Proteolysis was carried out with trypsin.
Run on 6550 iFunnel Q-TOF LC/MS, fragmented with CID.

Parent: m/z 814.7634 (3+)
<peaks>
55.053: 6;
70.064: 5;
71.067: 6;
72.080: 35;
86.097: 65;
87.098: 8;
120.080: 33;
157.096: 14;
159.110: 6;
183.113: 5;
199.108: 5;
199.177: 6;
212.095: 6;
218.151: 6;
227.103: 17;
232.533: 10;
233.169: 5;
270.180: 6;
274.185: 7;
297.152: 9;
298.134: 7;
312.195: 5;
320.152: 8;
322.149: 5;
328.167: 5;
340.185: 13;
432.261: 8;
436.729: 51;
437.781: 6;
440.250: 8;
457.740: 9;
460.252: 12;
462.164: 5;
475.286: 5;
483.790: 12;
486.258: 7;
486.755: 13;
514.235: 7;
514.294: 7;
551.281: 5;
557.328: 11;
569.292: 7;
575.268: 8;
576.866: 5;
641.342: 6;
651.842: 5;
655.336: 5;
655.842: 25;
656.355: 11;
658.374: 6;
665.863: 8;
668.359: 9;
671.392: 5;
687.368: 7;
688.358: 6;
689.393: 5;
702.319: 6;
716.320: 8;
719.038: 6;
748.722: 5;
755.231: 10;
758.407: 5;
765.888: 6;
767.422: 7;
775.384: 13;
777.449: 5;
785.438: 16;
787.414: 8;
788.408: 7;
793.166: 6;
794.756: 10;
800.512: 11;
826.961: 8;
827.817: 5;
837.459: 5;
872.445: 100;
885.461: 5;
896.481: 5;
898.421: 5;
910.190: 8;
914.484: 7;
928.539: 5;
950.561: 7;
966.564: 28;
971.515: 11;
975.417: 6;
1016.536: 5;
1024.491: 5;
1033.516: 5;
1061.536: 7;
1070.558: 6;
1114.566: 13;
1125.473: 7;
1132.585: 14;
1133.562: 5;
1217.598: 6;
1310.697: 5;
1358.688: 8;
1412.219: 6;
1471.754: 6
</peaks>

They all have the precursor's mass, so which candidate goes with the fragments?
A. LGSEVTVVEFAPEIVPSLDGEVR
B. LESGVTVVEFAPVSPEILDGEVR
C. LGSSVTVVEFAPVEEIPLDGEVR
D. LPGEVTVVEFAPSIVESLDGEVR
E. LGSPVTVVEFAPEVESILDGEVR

A - LGSEVTVVEFAPEIVPSLDGEVR.

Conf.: almost certain
Fragment ions:
274.19 y2
460.25 y4
575.27 y5
688.36 y6
775.38 y7
872.45 y8
436.73 y8²⁺
971.52 y9
1310.70 y12
655.84 y12²⁺
486.26 b5
785.44 b8
914.48 b9
1061.54 b10
1132.59 b11
1358.69 b13
1471.75 b14
569.29 b6-H2O
668.36 b7-H2O
767.42 b8-H2O
896.48 b9-H2O
1114.57 b11-H2O
199.11 int(PE-CO)
227.10 int(PE)
340.19 int(PEI)
70.06 imm P
72.08 imm V
86.10 imm L/I
120.08 imm F
87.10 imm L/I iso1